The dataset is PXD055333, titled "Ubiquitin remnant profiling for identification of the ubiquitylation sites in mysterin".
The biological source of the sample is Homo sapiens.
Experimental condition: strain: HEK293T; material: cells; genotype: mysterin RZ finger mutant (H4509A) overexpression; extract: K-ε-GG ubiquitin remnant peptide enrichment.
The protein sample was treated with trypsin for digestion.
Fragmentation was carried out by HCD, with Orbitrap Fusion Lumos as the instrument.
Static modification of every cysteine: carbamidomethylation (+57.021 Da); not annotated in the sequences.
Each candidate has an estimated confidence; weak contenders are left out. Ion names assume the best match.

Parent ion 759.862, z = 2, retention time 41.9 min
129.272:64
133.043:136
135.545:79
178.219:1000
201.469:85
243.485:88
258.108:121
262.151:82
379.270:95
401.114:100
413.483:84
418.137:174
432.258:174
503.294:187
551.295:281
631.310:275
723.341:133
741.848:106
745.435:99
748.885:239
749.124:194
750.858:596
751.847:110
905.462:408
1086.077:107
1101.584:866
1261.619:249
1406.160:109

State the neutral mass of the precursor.
1517.709 Da = 2 × (m/z − 1.00728).

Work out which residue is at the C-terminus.
Arginine (R).

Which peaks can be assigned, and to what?
262.15 [y2] | 432.26 [y4] | 503.29 [y5] | 745.44 [y6] | 905.46 [y7] | 1101.58 [y9] | 551.30 [y9²⁺] | 1261.62 [y10] | 631.31 [y10²⁺] | 258.11 [b2] | 418.14 [b3] | 401.11 [b3-NH3] | 750.86 [p-H2O²⁺] | 133.04 [imm. C(cam)]

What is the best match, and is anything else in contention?
* QECPVCK(+114.04)AGISR (firm, 99%)

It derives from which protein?
E3 ubiquitin-protein ligase RNF5 (RNF5, Q99942), residues 62 to 73.

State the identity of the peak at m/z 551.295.
The peak at m/z 551.295 is assigned to y9²⁺, which represents the last 9 residues (PVCKAGISR), charge 2+.

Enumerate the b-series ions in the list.
b2 and b3.

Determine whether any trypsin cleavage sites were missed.
Zero.